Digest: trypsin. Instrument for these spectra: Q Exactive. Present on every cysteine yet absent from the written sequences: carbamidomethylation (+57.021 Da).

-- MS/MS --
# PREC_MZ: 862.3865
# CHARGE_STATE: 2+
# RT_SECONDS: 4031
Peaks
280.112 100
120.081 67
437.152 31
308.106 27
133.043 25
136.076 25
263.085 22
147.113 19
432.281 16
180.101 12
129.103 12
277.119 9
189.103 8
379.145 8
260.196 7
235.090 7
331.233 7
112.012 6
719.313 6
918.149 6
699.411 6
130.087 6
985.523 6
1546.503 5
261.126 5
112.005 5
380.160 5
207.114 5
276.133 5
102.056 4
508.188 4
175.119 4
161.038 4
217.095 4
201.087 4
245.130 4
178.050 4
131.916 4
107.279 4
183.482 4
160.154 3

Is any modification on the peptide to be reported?
No.

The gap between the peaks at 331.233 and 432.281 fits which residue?
For a gap of 101.048, the match is threonine (T), with residue mass 101.048.

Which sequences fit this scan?
CFEACAFQMFTALK
Confidence: high, 99%

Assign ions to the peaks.
147.113 y1; 260.196 y2; 331.233 y3; 432.281 y4; 985.523 y8; 308.106 b2; 437.152 b3; 508.188 b4; 129.103 y1-H2O; 130.087 y1-NH3; 133.043 a1; 280.112 a2; 201.087 int EA; 276.133 int FQ; 277.119 int FE; 379.145 int CAF; 102.056 imm E; 120.081 imm F